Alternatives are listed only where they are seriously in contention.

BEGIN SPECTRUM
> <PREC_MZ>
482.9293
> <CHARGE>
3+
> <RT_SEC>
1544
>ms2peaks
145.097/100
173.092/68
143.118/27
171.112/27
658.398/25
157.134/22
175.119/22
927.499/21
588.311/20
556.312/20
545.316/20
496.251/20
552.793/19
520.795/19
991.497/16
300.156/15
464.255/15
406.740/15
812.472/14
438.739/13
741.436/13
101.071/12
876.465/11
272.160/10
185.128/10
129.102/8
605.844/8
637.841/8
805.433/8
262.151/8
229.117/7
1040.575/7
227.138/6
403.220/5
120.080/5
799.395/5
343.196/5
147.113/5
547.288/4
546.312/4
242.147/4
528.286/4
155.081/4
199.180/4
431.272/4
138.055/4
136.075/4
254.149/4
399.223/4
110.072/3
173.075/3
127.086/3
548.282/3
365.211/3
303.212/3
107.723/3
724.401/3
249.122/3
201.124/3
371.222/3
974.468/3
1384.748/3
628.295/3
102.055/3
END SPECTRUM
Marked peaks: 175.119 -> y1, 303.212 -> y2, 431.272 -> y3, 545.316 -> y4, 658.398 -> y5, 805.433 -> y6, 403.220 -> y6²⁺, 876.465 -> y7, 438.739 -> y7²⁺, 991.497 -> y8, 496.251 -> y8²⁺, 552.793 -> y9²⁺, 588.311 -> y10²⁺, 637.841 -> y11²⁺, 173.092 -> b2, 272.160 -> b3, 343.196 -> b4, 528.286 -> y4-NH3, 741.436 -> y6-CH4SO, 371.222 -> y6-CH4SO²⁺, 812.472 -> y7-CH4SO, 406.740 -> y7-CH4SO²⁺, 927.499 -> y8-CH4SO, 974.468 -> y8-NH3, 464.255 -> y8-CH4SO²⁺, 1040.575 -> y9-CH4SO, 520.795 -> y9-CH4SO²⁺, 556.312 -> y10-CH4SO²⁺, 605.844 -> y11-CH4SO²⁺, 155.081 -> b2-H2O, 254.149 -> b3-H2O, 145.097 -> a2, 143.118 -> int(AV-CO), 157.134 -> int(AL-CO), 171.112 -> int(AV), 185.128 -> int(AL), 201.124 -> int(LD-CO), 229.117 -> int(LD), 242.147 -> int(AVA), 300.156 -> int(ALD), 399.223 -> int(VALD), 101.071 -> imm(Q)
Assignment: TAVALDAM[Oxidation]LNQKR (99%)
PTMs: oxidation on M8; Calculated mass: 1445.7660 Da; Precursor mass error: +0.0 ppm; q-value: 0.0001; Source protein: ATP synthase subunit alpha (ASPBRDRAFT_43049, A0A1L9UJ47); Position in protein: 133-145; Order not fixed by the main ion series: T1-A2

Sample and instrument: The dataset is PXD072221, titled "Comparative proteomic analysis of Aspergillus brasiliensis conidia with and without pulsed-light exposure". The biological material was derived from Aspergillus brasiliensis CBS 101740. Conditions of this sample: strain: CBS 101740; material: conidia; treatment: pulsed light; dose: 1.24 J/cm2. Enzyme: trypsin. Acquired on Q Exactive HF.